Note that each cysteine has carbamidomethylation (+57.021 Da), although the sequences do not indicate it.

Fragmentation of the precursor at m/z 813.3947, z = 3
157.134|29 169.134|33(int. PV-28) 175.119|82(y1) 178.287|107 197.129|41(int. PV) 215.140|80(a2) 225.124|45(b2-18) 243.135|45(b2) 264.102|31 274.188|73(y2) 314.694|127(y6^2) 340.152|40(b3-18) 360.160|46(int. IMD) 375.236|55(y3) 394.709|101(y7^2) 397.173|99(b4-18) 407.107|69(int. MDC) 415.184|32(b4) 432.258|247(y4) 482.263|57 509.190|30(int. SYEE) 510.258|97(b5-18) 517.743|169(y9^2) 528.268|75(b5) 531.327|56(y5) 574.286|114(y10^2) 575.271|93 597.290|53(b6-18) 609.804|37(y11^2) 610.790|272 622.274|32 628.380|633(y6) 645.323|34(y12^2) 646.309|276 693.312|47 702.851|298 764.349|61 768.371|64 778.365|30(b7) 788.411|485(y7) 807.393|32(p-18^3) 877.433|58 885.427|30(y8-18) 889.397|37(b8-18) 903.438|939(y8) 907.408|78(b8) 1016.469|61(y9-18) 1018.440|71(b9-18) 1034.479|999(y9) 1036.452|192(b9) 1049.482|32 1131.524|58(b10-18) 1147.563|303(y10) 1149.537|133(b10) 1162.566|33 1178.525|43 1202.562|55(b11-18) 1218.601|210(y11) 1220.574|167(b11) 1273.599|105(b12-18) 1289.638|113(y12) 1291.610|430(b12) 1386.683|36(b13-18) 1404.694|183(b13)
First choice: ELDGLSYEEIAAIMDCPVGTVR
Confidence: high, 99%
Formula: C104H168N26O37S2; Calculated mass: 2437.1505 Da; Bond coverage: 18 of 21; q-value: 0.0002; Protein: ECF RNA polymerase sigma-E factor (rpoE, P0AGB8); Observed mass: 2437.162 Da; Order not fixed by the main ion series: E1-L2, D3-G4, S6-Y7

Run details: Sample: Escherichia coli. Sample details: fraction: peptide SEC fraction 7. The protease here was trypsin. Setup: Orbitrap Fusion Lumos, HCD.